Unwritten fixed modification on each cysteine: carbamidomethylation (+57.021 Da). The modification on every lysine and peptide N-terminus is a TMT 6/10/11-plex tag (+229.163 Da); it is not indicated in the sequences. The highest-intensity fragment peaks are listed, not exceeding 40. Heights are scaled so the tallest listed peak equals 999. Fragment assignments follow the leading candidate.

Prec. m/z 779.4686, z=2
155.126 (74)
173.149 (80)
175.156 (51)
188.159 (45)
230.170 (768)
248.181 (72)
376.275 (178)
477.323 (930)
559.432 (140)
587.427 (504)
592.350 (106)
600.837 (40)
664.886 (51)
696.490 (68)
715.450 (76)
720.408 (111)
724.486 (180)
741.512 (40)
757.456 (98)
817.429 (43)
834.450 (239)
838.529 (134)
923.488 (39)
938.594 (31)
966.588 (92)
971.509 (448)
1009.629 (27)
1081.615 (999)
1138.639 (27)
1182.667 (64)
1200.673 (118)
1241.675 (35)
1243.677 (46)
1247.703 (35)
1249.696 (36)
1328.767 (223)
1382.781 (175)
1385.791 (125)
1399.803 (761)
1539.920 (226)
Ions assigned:
- 376.275: y1 +K
- 477.323: y2 +T
- 592.350: y3 +D
- 720.408: y4 +Q
- 834.450: y5 +N
- 971.509: y6 +H
- 587.427: b1 +K
- 724.486: b2 +H
- 838.529: b3 +N
- 966.588: b4 +Q
- 1081.615: b5 +D
- 1182.667: b6 +T
- 817.429: y5-NH3
- 559.432: a1
- 696.490: a2
- 938.594: a4
- 230.170: cleaved tag
Best match: KHNQDTK, 99%
PTMs: only the fixed ones
Elemental formula: C59[13C]12H119N16[15N]3O19
Calculated monoisotopic mass: 1556.9243 Da
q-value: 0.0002

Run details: Sample organism: Staphylococcus aureus. The digest was prepared with trypsin. Mass spectrometer: Q Exactive.